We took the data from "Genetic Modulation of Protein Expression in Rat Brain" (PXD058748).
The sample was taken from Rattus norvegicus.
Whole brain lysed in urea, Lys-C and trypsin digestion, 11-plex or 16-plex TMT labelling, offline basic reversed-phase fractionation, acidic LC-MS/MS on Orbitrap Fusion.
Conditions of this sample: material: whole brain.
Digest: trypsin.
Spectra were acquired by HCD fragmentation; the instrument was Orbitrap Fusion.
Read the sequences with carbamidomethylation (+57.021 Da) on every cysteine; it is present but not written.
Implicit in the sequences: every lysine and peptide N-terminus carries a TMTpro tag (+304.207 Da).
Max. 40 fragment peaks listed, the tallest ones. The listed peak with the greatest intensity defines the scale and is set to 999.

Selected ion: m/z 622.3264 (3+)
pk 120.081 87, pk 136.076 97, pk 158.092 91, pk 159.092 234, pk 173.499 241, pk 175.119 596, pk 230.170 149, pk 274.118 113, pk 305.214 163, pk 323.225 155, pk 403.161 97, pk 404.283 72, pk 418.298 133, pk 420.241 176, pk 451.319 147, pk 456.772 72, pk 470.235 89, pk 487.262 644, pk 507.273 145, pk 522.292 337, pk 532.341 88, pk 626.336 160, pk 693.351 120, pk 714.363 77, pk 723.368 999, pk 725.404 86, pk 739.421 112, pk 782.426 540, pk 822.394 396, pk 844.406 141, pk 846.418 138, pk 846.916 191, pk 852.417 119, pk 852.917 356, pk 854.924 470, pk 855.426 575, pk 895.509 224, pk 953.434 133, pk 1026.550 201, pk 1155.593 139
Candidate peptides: {"DSWEMLGVRPGASR": "high"}
Mods: only the fixed ones | Monoisotopic mass: 1863.9586 Da | Precursor error: -0.7 ppm | Explained intensity: 64% | Bond coverage: 7 of 13 | Protein's organism: Rattus norvegicus | Measured neutral mass: 1863.957 Da
Fragment ions:
pk 120.081 87 <none>, pk 136.076 97 <none>, pk 158.092 91 <y1-NH3>, pk 159.092 234 <W immonium>, pk 173.499 241 <none>, pk 175.119 596 <y1>, pk 230.170 149 <none>, pk 274.118 113 <int(SW)>, pk 305.214 163 <intact tag>, pk 323.225 155 <none>, pk 403.161 97 <int(SWE)>, pk 404.283 72 <none>, pk 418.298 133 <none>, pk 420.241 176 <b1>, pk 451.319 147 <none>, pk 456.772 72 <y9(2+)>, pk 470.235 89 <y5-NH3>, pk 487.262 644 <y5>, pk 507.273 145 <b2>, pk 522.292 337 <y10(2+)>, pk 532.341 88 <none>, pk 626.336 160 <y6-NH3>, pk 693.351 120 <b3>, pk 714.363 77 <y13-H2O(2+)>, pk 723.368 999 <y13(2+)>, pk 725.404 86 <y7-NH3>, pk 739.421 112 <none>, pk 782.426 540 <y8-NH3>, pk 822.394 396 <b4>, pk 844.406 141 <none>, pk 846.418 138 <none>, pk 846.916 191 <none>, pk 852.417 119 <none>, pk 852.917 356 <none>, pk 854.924 470 <none>, pk 855.426 575 <none>, pk 895.509 224 <y9-NH3>, pk 953.434 133 <b5>, pk 1026.550 201 <y10-NH3>, pk 1155.593 139 <y11-NH3>